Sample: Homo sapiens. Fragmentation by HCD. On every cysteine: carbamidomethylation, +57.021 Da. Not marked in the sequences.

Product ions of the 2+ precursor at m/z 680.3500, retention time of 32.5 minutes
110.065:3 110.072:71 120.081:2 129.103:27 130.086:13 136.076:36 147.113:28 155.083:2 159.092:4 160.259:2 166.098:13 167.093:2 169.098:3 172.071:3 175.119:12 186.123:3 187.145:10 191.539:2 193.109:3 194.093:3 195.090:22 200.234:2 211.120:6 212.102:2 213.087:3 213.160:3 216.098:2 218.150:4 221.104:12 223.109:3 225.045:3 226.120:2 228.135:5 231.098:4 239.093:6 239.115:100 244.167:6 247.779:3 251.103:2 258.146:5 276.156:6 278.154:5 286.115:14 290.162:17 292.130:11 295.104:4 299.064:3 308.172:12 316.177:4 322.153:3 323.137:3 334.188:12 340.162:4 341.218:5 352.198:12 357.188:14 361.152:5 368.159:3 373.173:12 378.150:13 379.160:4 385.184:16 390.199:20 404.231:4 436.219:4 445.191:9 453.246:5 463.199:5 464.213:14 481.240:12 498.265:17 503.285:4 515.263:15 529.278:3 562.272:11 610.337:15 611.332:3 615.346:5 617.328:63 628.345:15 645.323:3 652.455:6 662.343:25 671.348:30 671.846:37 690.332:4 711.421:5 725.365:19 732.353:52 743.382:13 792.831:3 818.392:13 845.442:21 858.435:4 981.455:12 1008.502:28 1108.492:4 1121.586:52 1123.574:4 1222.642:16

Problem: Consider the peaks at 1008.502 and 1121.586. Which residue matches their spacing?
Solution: With a residue mass of 113.084, leucine or isoleucine (L/I) matches the gap of 113.084.

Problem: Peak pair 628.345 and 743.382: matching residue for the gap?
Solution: The step is 115.037; asparagine (N) with deamidation has residue mass 115.027 and matches it.

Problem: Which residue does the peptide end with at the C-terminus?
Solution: K = lysine.

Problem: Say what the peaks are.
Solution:
y1: 147.113
y2: 276.156
y3: 390.199
y4: 503.285
y5: 617.328
y6: 732.353
y7: 845.442
y8: 1008.502
y9: 1121.586
y10: 1222.642
b2: 239.115
b3: 352.198
b4: 515.263
b5: 628.345
b6: 743.382
y1-H2O: 129.103
y1-NH3: 130.086
y2-H2O: 258.146
y3-NH3: 373.173
b2-H2O: 221.104
b3-H2O: 334.188
b5-H2O: 610.337
b6-H2O: 725.365
a2: 211.120
prec-H2O^2+: 671.348
prec-NH3^2+: 671.846
int(NL): 228.135
Imm-H: 110.072
Imm-Y: 136.076

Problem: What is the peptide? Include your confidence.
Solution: HTIYIN[+0.9840]NLNEK
Confidence: almost certain
Close rivals: n/a